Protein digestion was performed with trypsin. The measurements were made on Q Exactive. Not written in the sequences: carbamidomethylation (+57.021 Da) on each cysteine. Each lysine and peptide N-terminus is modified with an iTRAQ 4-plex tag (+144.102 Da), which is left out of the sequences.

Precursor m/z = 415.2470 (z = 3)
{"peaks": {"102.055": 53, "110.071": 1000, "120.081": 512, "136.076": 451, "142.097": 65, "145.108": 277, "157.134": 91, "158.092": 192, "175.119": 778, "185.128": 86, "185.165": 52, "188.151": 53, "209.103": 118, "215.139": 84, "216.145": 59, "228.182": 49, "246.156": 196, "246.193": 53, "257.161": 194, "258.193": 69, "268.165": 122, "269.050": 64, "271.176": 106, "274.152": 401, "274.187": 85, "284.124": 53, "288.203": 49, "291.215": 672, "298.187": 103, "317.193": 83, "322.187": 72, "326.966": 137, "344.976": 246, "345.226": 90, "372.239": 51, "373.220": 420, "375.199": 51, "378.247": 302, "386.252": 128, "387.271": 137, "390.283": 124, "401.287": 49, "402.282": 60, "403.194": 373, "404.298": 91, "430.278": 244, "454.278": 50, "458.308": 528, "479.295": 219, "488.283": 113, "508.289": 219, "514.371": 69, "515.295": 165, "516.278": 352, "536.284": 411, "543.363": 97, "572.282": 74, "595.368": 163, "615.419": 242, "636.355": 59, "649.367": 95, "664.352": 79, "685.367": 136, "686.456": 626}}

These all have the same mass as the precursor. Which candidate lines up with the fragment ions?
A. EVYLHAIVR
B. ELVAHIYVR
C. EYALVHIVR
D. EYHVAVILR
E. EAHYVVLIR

The answer is EVYLHAIVR, option A. Totals of matched b and y ions: 10 for A, 3 for B, 4 for C, 4 for D and 4 for E.

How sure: 0.99
Fragment ions: 102.055 (imm(E)) | 110.071 (imm(H)) | 136.076 (imm(Y)) | 145.108 (whole tag) | 157.134 (AI-CO internal) | 158.092 (y(1)-NH3+) | 175.119 (y(1)+) | 185.128 (AI internal) | 209.103 (HA internal) | 246.156 (a(1)+) | 257.161 (y(2)-NH3+) | 274.152 (b(1)+) | 274.187 (y(2)+) | 298.187 (y(5)++) | 322.187 (LHA internal) | 345.226 (a(2)+) | 373.220 (b(2)+) | 387.271 (y(3)+) | 458.308 (y(4)+) | 508.289 (a(3)+) | 536.284 (b(3)+) | 595.368 (y(5)+) | 649.367 (b(4)+)